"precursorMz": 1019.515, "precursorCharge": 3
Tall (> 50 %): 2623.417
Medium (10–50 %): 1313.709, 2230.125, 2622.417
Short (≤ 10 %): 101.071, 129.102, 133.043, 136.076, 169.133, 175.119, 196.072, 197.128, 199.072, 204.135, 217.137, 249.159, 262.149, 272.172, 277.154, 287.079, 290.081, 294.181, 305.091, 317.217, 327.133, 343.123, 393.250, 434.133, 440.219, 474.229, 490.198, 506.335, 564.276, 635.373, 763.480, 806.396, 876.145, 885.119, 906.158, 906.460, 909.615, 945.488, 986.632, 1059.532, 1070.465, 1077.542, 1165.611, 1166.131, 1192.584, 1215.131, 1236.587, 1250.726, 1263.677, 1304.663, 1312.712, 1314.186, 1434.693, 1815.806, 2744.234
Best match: GSC[+57.0215]EPPVVLEVSYC[+57.0215]GTAPEDRPILLLGK
Estimated probability: 90%
Other possibilities: none close
Modifications: carbamidomethylation on C3 and carbamidomethylation on C14
Calculated mass: 3055.5358 Da
Explained intensity: 53%
Backbone bonds with an ion: 11 of 27
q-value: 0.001
Order taken from the database: G1-C3, V8-L9, E10-V11, S12-A17, P18-D20, R21-L25, G27-K28
Identified fragments:
- 129.102: y1-H2O
- 133.043: imm. C(cam)
- 136.076: imm. Y
- 169.133: int(PV-CO)
- 197.128: int(PV)
- 204.135: y2
- 287.079: b3-H2O
- 290.081: int(C[+57.0215]E)
- 294.181: int(PPV)
- 305.091: b3
- 317.217: y3
- 393.250: int(PPVV)
- 434.133: b4
- 506.335: int(PPVVL)
- 635.373: int(PPVVLE)
- 909.615: y8
- 945.488: y17²⁺
- 1059.532: y19²⁺
- 1165.611: y21²⁺
- 1215.131: y22²⁺
- 1236.587: b12-H2O
- 1250.726: y11
- 1263.677: y23²⁺
- 2623.417: y24

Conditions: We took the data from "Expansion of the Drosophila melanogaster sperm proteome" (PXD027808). In terms of species, the sample is from Drosophila melanogaster. Sample details: strain: w1118; material: sperm from seminal vesicles; time: 7 days old; medium: cornmeal medium. The digest was prepared with trypsin. Measurements were performed with Q Exactive as the instrument.